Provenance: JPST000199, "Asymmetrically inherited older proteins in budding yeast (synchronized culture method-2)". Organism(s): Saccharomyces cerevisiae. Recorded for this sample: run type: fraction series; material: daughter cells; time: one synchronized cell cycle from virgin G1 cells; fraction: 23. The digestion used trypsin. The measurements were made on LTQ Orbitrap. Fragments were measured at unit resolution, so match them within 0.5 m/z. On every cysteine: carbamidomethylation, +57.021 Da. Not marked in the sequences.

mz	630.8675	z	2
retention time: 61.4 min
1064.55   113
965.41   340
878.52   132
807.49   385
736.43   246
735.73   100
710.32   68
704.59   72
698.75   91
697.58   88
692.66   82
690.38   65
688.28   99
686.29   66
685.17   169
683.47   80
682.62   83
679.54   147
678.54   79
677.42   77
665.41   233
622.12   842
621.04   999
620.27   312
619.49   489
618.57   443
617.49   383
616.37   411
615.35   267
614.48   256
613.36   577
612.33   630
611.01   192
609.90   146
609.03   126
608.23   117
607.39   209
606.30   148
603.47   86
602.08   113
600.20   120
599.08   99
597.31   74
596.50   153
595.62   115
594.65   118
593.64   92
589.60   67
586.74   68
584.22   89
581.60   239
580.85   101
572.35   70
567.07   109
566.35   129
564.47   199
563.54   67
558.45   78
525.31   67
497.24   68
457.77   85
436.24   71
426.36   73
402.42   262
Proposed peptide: VPVSAAATPSLNK(+6.02)
Confidence: 99%
Modifications: a heavy SILAC label on K13 | Monoisotopic mass: 1259.7181 Da | Error: +1.9 ppm | Share of listed intensity explained: 22% | Bond coverage: 8 of 12 | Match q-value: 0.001 | Protein's organism: Saccharomyces cerevisiae | Measured neutral mass: 1259.720 Da
Peak annotations: {"426.36": "a5", "436.24": "b5-H2O", "497.24": "a6", "525.31": "b6", "564.47": "y5", "572.35": "y12-H2O 2+", "581.60": "y12 2+", "596.50": "b7", "597.31": "b7 13C", "665.41": "y6", "679.54": "b8-H2O", "697.58": "b8", "736.43": "y7", "807.49": "y8", "878.52": "y9", "965.41": "y10", "1064.55": "y11"}